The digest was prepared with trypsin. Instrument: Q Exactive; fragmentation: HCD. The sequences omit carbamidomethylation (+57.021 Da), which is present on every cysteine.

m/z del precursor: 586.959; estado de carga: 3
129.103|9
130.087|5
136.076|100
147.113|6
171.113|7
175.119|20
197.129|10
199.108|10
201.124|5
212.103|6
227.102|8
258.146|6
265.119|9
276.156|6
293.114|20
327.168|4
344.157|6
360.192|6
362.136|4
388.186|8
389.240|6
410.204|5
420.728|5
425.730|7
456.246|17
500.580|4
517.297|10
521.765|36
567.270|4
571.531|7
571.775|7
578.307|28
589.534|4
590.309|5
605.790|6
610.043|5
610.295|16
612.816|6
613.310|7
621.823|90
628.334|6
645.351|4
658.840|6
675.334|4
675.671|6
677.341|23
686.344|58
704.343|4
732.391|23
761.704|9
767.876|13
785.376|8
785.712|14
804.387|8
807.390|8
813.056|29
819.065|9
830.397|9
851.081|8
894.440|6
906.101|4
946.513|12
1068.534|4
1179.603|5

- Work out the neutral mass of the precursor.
  Taking the proton mass 1.00728 off the m/z and then multiplying by 3 gives 1757.855 Da.

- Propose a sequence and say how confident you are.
    [Gln->pyro-Glu]-QLYESLMAAHVSRDR | secure

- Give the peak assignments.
  immonium Y = 136.08 | y11++ = 621.82 | y12++ = 686.34 | y9++ = 521.77 | y10++ = 578.31 | y12-H2O++ = 677.34 | internal YE = 293.11 | y1 = 175.12 | y8++ = 456.25 | y13++ = 767.88 | a2 = 197.13 | internal YE-CO = 265.12 | b3 = 388.19 | y11-NH3++ = 613.31 | y11-H2O++ = 612.82 | a3 = 360.19 | internal SL = 201.12 | y7++ = 420.73

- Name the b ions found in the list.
  b3.